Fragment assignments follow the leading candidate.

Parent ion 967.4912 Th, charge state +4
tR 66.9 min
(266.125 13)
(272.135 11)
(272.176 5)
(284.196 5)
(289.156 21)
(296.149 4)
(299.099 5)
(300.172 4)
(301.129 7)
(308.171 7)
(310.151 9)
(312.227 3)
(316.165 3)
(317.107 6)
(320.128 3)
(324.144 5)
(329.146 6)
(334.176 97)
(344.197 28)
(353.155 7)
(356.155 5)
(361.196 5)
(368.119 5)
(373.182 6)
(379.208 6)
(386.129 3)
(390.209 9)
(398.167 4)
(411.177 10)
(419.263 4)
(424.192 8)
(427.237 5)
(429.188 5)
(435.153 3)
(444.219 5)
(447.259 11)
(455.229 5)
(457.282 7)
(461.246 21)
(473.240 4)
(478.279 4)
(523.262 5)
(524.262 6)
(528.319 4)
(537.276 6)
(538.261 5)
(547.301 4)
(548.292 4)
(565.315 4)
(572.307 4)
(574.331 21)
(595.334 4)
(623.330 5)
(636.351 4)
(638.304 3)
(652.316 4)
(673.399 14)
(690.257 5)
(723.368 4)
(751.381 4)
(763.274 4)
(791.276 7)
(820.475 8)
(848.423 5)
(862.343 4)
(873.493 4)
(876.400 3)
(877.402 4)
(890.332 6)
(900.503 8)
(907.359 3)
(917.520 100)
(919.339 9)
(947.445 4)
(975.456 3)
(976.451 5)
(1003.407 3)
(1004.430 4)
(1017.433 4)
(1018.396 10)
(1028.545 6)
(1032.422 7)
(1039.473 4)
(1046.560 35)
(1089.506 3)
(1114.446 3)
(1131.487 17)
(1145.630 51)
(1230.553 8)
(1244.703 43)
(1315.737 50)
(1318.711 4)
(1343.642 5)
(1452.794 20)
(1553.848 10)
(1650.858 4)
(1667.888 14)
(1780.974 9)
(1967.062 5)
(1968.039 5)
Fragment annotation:
HQ internal	266.125
y2-NH3	272.135
WL-CO internal	272.176
VIA internal	284.196
HW-CO internal	296.149
NDS-H2O internal	299.099
WL internal	300.172
YH internal	301.129
HAV internal	308.171
THA internal	310.151
VIV internal	312.227
b3-H2O	316.165
NDS internal	317.107
HW internal	324.144
VND internal	329.146
b3	334.176
PFV internal	344.197
NTH internal	353.155
y3-NH3	373.182
HQL internal	379.208
y3	390.209
a4	419.263
NTHA internal	424.192
YHQ internal	429.188
y4-NH3	444.219
b4	447.259
PFVI internal	457.282
y4	461.246
VEPF internal	473.240
HQLV internal	478.279
VTHW internal	524.262
b5-H2O	528.319
y5	574.331
y6	673.399
y7	820.475
y8	917.520
y9-H2O	1028.545
y9	1046.560
y10	1145.630
y11	1244.703
y12	1315.737
y13	1452.794
y14	1553.848
y15-NH3	1650.858
y15	1667.888
y16	1780.974
y17	1967.062
First choice: AYVIVNDSC(cam)YHQLVTHWLNTHAVVEPFVIATNR 99%
Modifications: carbamidomethylation on C9 | Elemental formula: C176H264N48O49S | Precursor error: -0.1 ppm | Bond coverage: 17 of 32 | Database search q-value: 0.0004 | Order not fixed by the main ion series: A1-V3, V5-H16, T31-R33

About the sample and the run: Peptides were generated by digestion with trypsin. Precursors were fragmented using HCD.